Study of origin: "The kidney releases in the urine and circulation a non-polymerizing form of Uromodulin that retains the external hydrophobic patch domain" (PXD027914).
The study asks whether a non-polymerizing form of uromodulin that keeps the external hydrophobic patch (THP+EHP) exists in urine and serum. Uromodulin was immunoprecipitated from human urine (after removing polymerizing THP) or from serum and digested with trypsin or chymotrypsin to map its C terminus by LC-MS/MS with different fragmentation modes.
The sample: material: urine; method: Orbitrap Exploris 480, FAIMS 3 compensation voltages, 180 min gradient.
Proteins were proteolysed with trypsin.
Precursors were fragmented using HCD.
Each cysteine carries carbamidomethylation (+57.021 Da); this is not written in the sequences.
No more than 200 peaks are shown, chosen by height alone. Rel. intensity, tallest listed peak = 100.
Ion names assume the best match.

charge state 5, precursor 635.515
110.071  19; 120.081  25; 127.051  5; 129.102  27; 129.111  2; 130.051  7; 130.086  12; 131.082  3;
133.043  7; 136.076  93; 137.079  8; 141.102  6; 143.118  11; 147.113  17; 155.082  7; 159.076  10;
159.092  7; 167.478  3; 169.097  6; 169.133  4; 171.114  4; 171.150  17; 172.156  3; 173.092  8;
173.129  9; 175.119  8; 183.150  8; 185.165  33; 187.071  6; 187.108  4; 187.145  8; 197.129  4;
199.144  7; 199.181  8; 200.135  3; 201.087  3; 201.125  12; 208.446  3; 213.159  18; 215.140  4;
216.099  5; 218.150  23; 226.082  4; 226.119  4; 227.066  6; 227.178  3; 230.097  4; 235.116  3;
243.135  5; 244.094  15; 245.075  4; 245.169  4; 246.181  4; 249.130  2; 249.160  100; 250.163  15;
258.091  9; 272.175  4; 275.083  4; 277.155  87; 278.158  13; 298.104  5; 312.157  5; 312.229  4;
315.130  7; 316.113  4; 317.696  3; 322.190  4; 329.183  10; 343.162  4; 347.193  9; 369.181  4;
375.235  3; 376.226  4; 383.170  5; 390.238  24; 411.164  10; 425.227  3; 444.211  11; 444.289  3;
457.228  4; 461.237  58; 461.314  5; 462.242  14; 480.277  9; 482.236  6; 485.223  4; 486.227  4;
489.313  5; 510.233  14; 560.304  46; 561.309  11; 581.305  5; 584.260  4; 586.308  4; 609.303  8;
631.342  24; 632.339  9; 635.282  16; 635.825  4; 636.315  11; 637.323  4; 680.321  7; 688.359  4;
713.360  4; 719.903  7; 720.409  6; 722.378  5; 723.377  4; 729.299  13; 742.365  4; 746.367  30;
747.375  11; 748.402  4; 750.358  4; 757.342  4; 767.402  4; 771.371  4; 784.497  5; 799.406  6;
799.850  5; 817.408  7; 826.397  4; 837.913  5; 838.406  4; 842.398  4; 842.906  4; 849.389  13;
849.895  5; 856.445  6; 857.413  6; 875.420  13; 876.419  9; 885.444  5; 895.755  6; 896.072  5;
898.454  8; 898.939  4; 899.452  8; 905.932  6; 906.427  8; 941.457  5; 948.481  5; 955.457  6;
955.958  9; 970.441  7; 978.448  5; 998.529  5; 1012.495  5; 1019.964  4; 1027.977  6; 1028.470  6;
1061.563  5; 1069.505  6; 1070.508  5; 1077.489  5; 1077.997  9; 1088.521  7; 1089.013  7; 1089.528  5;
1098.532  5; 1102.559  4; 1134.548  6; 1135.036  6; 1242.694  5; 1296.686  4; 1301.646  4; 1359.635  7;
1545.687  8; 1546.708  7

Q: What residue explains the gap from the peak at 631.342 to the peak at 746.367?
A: Measured gap 115.025 versus residue mass 115.027: a match to aspartate (D).

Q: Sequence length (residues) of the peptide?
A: It has 29 residues.

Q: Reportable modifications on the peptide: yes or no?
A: Modifications to report: none.

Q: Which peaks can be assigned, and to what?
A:
y(1) +K: 147.113
y(2) +A: 218.150
y(3) +E: 347.193
y(4) +N: 461.237
y(5) +V: 560.304
y(6) +A: 631.342
y(7) +D: 746.367
y(8) +E: 875.420
y(11) +GGL: 1102.559
y(13) +PC: 1359.635
y(13)^2: 680.321
y(20)^2: 1088.521
y(25)^3: 895.755
b(2) +YL: 277.155
b(3) +I: 390.238
b(4) +V: 489.313
b(9): 998.529
y(1)-18: 129.102
y(1)-17: 130.086
y(2)-17: 201.125
y(3)-18: 329.183
y(4)-17: 444.211
y(8)-18: 857.413
a(2): 249.160
a(4): 461.314
int GL-28: 143.118
int EG-28: 159.076
int GL: 171.114
int VV-28: 171.150
int EA-28: 173.092
int IV-28: 185.165
int EG: 187.071
int VV: 199.144
int EA: 201.087
int IV: 213.159
int LE-28: 215.140
int NE-28: 216.099
int NE-18: 226.082
int PC-28: 230.097
int LE: 243.135
int NE: 244.094
int PC: 258.091
int CGG: 275.083
int EDA-18: 298.104
int IVV: 312.229
int NEA: 315.130
int EDA: 316.113
int VNE: 343.162
int TDGH: 411.164
Imm-H: 110.071
Imm-C(cam): 133.043
Imm-Y: 136.076
Imm-Y+i: 137.079
a(2)+i: 250.163
b(2)+i: 278.158
y(4)+i: 462.242
y(5)+i: 561.309
y(6)+i: 632.339
y(7)+i: 747.375
y(8)+i: 876.419

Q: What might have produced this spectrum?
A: YLIVVTDGHPLEGYKEPCGGLEDAVNEAK
Estimated confidence: secure

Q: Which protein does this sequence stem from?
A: Collagen alpha-1(VI) chain (COL6A1, P12109), residues 152 to 180.

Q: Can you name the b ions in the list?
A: b2, b3, b4 and b9.

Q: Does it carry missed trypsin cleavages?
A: Yes; the enzyme missed 1, after K15.